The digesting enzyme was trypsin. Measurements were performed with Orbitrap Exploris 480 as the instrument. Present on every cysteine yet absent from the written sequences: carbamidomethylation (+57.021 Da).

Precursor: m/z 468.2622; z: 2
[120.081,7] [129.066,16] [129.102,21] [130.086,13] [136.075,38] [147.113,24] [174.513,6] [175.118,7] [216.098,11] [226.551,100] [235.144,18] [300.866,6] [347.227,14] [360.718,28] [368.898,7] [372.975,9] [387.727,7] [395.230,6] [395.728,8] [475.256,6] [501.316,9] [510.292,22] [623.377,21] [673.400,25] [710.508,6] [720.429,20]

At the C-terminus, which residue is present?
It is lysine (K).

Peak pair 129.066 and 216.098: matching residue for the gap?
Subtraction gives 87.032, which matches the residue mass of serine (S) (87.032).

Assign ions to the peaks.
mz,ion
129.07,b2
129.10,y1-H2O
130.09,y1-NH3
136.08,Y immonium
147.11,y1
216.10,b3
347.23,y3
360.72,y6++
395.23,y7-H2O++
475.26,int. PLYT
510.29,y4
623.38,y5
720.43,y6

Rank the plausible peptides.
AGSPLYTVK
How sure: 99%